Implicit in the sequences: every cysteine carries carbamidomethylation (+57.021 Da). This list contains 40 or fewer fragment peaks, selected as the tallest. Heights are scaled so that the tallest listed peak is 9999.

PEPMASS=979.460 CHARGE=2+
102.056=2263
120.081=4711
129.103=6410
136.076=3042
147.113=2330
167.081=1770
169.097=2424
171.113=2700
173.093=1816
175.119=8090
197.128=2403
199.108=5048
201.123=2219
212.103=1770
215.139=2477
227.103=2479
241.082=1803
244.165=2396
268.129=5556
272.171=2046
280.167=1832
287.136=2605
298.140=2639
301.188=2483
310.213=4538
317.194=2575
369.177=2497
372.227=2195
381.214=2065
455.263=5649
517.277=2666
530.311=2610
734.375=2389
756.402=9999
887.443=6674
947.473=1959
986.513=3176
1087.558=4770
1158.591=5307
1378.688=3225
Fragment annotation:
756.402: y_6
175.119: y_1
887.443: y_7
268.129: b_3-H3PO4
1158.591: y_10
199.108: b_2
1087.558: y_9
1378.688: y_12
986.513: y_8
136.076: Y immonium
171.113: a_2
530.311: y_4
227.103: internal-PE
215.139: internal-LT
197.128: internal-LT-H2O
102.056: E immonium
201.123: internal-TV
381.214: b_4-H3PO4
173.093: internal-AT
Likeliest peptide: TPS[Phospho]LTGYATVMPEVQQR (0.65); TPSLT[Phospho]GYATVMPEVQQR (0.30)
Too few site-determining ions to place the modification firmly.
Source protein: Uncharacterized protein (NCU02272, Q7S594)
Species: Neurospora crassa

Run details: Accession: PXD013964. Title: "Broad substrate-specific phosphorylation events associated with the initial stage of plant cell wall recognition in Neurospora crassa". The sample material stems from Neurospora crassa. Sample details: strain: FGSC 2489; genotype: wild type; medium: Vogel's salts, pre-grown on 2% sucrose; treatment: cellobiose; dose: 0.5%; time: 2 minute; extract: IMAC phosphopeptide enrichment. Peptides were generated by digestion with trypsin. Instrument | Q Exactive.